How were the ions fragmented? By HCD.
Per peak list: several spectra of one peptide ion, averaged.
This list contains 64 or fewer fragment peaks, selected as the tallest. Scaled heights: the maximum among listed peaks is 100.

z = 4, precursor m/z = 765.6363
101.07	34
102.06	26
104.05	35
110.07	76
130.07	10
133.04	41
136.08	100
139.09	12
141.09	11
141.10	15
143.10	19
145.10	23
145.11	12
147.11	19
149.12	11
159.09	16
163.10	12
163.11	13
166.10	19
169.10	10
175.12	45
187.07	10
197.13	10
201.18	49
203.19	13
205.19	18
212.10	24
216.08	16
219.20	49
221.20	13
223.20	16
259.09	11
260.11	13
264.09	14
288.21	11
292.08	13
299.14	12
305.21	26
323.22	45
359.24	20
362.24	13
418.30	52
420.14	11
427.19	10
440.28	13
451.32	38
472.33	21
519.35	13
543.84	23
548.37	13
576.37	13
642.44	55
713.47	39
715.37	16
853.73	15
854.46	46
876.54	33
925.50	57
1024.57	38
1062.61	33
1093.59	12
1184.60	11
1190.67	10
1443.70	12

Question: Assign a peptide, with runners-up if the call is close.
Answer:
* (+304.21)-LTGYDAVC(+57.02)MQPNSGAQGEYAGLLAIR (0.99)

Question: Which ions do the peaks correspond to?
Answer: 101.07: Imm-Q | 102.06: Imm-E | 104.05: Imm-M | 133.04: Imm-C(cam) | 136.08: Imm-Y | 175.12: y1 | 187.07: internal DA | 212.10: internal PN | 260.11: internal VC(+57.02) | 264.09: internal C(+57.02)M-CO | 288.21: y2 | 292.08: internal C(+57.02)M | 299.14: internal PNS | 305.21: tag ion | 359.24: y3 | 418.30: b1 | 420.14: internal C(+57.02)MQ | 427.19: internal QPNS | 472.33: y4 | 519.35: b2 | 548.37: a3 | 576.37: b3 | 642.44: y6 | 713.47: y7 | 854.46: b5 | 876.54: y8 | 925.50: b6 | 1024.57: b7 | 1062.61: y10 | 1184.60: b8 | 1190.67: y11 | 1443.70: b10

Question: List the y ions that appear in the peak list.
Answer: y1, y2, y3, y4, y6, y7, y8, y10 and y11.

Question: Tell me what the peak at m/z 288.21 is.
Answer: Peak m/z 288.21 -> y2: the last 2 residues (IR), charge 1+.

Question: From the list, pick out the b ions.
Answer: b1, b2, b3, b5, b6, b7, b8 and b10.

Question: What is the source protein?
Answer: Glycine dehydrogenase (decarboxylating) (gcvP, P33195), residues 559 to 584.